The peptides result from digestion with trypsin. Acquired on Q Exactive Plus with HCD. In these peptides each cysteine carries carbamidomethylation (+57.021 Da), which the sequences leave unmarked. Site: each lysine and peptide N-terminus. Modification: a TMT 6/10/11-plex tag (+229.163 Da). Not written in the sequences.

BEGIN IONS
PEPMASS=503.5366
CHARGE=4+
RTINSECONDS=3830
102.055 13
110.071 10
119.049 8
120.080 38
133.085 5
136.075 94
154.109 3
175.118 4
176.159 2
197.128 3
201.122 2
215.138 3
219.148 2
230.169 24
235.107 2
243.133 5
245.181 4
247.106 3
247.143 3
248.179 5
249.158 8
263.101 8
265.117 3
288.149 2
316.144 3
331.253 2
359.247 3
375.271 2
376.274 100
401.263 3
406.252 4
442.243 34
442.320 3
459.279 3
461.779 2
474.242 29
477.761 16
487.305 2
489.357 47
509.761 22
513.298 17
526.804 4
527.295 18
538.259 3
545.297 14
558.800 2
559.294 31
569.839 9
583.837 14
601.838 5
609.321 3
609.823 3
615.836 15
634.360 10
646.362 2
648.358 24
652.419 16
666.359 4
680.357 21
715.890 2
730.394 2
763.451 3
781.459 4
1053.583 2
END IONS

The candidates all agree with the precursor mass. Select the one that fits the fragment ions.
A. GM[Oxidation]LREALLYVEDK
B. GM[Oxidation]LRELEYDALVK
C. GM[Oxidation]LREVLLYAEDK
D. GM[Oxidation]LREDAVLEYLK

Answer: D (GM[Oxidation]LREDAVLEYLK). Counting the matched b and y ions gives 1 for A, 1 for B, 1 for C and 10 for D.

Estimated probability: 0.99
Annotated peaks: y1 376.274, immonium Y 136.075, y2 489.357, b8²⁺ 559.294, b6²⁺ 474.242, cleaved tag 230.169, b7²⁺ 509.761, b10²⁺ 680.357, y3 652.419, b9²⁺ 615.836, immonium E 102.055, internal LE 243.133, y2²⁺ 245.181, y4 781.459, y1-NH3 359.247, y4-H2O 763.451, internal LE-CO 215.138, b8-CH4SO 1053.583